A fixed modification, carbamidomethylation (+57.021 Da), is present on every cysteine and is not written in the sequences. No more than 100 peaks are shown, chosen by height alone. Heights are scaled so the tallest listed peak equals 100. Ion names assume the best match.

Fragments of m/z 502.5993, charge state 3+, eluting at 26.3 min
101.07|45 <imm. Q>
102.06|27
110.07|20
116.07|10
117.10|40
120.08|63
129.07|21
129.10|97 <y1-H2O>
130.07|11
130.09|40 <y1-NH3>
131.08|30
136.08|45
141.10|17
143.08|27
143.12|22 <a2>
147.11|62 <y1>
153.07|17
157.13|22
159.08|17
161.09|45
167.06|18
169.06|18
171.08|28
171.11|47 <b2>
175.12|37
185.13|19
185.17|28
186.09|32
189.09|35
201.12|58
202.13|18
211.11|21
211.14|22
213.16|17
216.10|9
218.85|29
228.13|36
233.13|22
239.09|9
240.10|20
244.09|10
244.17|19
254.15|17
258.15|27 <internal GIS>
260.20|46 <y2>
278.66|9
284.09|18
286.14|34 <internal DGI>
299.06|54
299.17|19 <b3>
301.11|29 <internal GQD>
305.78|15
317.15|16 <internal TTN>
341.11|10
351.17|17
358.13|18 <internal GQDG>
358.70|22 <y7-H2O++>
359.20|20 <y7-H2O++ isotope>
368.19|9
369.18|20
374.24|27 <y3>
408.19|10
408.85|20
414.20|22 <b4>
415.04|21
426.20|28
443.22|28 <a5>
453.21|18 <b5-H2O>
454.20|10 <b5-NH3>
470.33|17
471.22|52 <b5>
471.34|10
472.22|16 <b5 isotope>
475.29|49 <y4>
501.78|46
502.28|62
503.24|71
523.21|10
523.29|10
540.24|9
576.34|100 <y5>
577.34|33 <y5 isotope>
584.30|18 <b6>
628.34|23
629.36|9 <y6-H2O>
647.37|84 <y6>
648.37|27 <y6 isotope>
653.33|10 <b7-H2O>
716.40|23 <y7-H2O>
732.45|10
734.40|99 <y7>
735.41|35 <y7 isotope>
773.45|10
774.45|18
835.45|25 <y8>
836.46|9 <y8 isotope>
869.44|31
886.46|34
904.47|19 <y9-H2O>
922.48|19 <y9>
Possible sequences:
1. IGQDGISTSATTNLK: near certain
Theoretical neutral mass: 1504.7733 Da; Error: +1.8 ppm; Matched intensity: 46%; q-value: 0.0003; Protein: Apolipoprotein B-100 (APOB, P04114); Residues: 1647-1661; Stretches of unproven order: I1-G2

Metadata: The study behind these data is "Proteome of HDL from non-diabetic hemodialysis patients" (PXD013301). Sample source (organism): Homo sapiens. Conditions of this sample: material: HDL from plasma; clinical group: hemodialysis, non-diabetic. Protease for the digest: trypsin. For these measurements the instrument was Q Exactive.